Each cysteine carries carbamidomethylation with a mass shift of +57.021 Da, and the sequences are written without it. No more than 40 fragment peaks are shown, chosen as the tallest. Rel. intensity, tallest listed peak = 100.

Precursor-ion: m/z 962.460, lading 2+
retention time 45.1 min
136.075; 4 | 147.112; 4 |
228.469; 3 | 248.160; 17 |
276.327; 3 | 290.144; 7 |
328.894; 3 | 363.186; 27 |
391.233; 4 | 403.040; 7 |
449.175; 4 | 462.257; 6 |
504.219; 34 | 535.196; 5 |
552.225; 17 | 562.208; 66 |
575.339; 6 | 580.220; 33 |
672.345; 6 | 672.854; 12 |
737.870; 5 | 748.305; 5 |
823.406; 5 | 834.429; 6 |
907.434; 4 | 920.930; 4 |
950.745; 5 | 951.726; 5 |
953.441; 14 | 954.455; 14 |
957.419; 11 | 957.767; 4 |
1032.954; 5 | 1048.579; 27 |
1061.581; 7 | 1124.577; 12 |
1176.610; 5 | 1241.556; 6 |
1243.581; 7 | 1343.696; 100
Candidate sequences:
  GGYGGGMPANVQMQLVDTK picked at isotope +1, probability 0.90
Neutral mass: 1922.905 Da (M+1 peak); Order not shown by the fragments: G1-Y3, P8-A9, N10-Q12, M13-Q14
Identified fragments: 147.112 [y1 +K], 248.160 [y2 +T], 363.186 [y3 +D], 462.257 [y4 +V], 575.339 [y5 +L], 834.429 [y7 +MQ], 1343.696 [y12], 672.345 [y12++], 737.870 [y13++ +M], 823.406 [y16++ +GGG], 449.175 [b6], 580.220 [b7 +M], 748.305 [b9 +PA], 562.208 [b7-H2O], 552.225 [a7], 953.441 [prec-NH3++], 136.075 [Imm-Y]

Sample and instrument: Taxonomy: Homo sapiens. Proteolysis was carried out with trypsin. Fragmentation | HCD.